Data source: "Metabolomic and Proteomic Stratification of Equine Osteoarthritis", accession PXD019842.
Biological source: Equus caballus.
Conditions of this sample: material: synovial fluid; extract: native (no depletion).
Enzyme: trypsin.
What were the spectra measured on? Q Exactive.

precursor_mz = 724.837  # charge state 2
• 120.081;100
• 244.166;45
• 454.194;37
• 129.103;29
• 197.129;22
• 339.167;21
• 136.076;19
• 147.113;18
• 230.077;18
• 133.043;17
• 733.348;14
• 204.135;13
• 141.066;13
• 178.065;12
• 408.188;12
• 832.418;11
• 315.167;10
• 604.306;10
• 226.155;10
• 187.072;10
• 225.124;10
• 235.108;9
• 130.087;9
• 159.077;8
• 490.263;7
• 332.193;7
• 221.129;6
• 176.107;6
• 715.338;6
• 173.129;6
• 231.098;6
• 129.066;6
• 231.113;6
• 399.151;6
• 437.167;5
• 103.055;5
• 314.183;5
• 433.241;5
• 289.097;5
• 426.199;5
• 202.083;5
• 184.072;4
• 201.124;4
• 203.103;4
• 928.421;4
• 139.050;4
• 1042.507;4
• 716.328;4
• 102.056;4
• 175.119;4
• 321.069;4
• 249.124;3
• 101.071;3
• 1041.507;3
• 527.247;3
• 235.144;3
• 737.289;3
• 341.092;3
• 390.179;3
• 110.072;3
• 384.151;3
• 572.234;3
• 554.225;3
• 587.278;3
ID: [Gln->pyro-Glu]-QINDYVENGTQGK (99%)
Elemental formula: C61H93N17O24
Backbone bonds with an ion: 11 of 12
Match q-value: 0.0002
Observed mass: 1447.659 Da
Matched peaks: 101.071 (immonium Q); 102.056 (immonium E); 129.103 (y1-H2O); 130.087 (y1-NH3); 136.076 (immonium Y); 147.113 (y1); 197.129 (a2); 204.135 (y2); 225.124 (b2); 314.183 (y3-H2O); 315.167 (y3-NH3); 332.193 (y3); 339.167 (b3); 426.199 (a4); 433.241 (y4); 437.167 (b4-NH3); 454.194 (b4); 490.263 (y5); 587.278 (y6-NH3); 604.306 (y6); 715.338 (y7-H2O); 716.328 (b6); 733.348 (y7); 832.418 (y8)